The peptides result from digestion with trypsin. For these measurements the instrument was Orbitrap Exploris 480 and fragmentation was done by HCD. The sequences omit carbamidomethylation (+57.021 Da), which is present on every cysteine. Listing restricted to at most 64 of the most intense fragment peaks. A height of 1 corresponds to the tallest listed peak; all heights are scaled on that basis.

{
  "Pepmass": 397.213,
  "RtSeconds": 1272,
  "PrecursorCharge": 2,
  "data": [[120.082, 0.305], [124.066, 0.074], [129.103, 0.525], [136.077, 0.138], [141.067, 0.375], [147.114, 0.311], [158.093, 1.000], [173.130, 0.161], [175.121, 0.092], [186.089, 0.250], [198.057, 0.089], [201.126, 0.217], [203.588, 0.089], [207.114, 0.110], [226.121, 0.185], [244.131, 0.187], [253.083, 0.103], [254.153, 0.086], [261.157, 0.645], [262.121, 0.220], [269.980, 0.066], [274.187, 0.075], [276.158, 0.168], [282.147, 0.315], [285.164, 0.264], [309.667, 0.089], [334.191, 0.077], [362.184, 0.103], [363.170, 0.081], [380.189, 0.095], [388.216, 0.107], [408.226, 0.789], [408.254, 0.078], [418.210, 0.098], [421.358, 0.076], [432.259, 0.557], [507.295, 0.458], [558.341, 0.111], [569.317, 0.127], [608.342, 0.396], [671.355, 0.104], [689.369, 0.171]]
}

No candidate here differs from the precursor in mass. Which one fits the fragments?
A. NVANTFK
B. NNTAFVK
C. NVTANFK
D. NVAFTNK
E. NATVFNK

E, which is NATVFNK. b and y ions with a match: 1 for A, 1 for B, 2 for C, 2 for D and 7 for E.

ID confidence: 98%
Assignments:
147.114 y1 +K
261.157 y2 +N
408.226 y3 +F
507.295 y4 +V
254.153 y4++
608.342 y5 +T
186.089 b2 +NA
129.103 y1-H2O
244.131 y2-NH3
158.093 a2
173.130 internal TV-CO
201.126 internal TV
262.121 internal FN
120.082 Imm-F